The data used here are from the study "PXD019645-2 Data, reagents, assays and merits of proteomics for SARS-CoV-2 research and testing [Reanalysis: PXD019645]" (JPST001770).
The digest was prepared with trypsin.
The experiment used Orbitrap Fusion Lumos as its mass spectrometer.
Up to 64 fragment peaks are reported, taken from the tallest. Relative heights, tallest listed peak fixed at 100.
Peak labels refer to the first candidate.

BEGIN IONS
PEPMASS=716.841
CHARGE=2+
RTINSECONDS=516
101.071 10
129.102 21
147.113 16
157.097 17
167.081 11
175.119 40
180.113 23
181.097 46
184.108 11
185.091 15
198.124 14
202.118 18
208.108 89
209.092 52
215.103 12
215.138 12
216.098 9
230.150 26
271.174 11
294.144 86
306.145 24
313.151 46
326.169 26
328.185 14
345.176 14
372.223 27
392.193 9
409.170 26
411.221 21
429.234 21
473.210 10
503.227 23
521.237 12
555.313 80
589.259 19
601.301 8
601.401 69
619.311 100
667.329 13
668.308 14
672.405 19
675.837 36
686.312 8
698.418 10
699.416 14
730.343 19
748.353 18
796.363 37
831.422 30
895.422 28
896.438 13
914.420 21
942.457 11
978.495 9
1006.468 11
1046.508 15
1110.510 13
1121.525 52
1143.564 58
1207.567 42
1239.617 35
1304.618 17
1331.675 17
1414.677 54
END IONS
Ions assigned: 147.113 = y1 +K; 294.144 = y2 +M(ox); 409.170 = y3 +D; 619.311 = y5 +PL; 748.353 = y6 +E; 895.422 = y7 +F; 1110.510 = y9 +SQ; 1207.567 = y10 +P; 1304.618 = y11 +P; 129.102 = y1-H2O; 230.150 = y2-CH4SO; 345.176 = y3-CH4SO; 555.313 = y5-CH4SO; 601.301 = y5-H2O; 730.343 = y6-H2O; 831.422 = y7-CH4SO; 1046.508 = y9-CH4SO; 1143.564 = y10-CH4SO; 208.108 = b2-H2O; 209.092 = b2-NH3; 306.145 = b3-NH3; 392.193 = b4-H2O; 521.237 = b5-NH3; 668.308 = b6-NH3; 796.363 = b7-H2O; 1121.525 = b10-H2O; 101.071 = a1; 198.124 = a2; 157.097 = int PS-CO; 167.081 = int PS-H2O; 185.091 = int PS; 216.098 = int SQ; 313.151 = int PSQ; 326.169 = int PLD; 589.259 = int PSQFE; 686.312 = int PPSQFE
Hits:
1) QPPSQFEPLDM(ox)K - confident, 99%
Modifications: oxidation on M11; Chemical formula: C63H97N15O21S; Cleavages seen: 9 of 11; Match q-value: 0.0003; Observed mass: 1431.667 Da